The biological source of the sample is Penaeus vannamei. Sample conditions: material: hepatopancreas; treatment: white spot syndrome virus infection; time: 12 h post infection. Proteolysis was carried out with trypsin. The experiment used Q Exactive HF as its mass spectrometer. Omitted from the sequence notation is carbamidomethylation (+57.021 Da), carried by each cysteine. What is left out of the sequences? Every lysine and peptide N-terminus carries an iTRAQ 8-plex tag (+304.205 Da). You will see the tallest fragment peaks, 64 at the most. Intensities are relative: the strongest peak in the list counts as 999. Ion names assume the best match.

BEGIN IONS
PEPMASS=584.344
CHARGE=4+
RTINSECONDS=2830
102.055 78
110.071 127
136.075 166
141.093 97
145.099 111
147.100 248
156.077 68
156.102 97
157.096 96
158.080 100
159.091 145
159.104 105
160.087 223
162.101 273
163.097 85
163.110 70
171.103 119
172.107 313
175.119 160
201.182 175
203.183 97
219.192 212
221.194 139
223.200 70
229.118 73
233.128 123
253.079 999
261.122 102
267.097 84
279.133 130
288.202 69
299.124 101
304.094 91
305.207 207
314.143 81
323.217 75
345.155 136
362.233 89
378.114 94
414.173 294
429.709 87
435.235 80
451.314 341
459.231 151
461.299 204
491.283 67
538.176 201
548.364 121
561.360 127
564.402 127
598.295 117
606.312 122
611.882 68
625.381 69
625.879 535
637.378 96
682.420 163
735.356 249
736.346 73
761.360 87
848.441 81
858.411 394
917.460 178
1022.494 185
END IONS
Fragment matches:
mz,ion
175.119,y1
435.235,y3
598.295,y4
761.360,y5
858.411,y6
429.709,y6²⁺
362.233,b1
461.299,b2
561.360,b5²⁺
625.879,b6²⁺
682.420,b7²⁺
102.055,imm. E
136.075,imm. Y
Likeliest peptide: GVLDKEILPYYPYR
P(correct): 90%
Modified residues: only the fixed ones
Molecular formula: C97[13C]14H172N24[15N]2O28
Calculated mass: 2333.3245 Da
Backbone bonds with an ion: 10 of 13
Protein match: 8-lipoxygenase (C7M84_000463, A0A423TWI3)
Position in protein: 474-487
Measured neutral mass: 2333.347 Da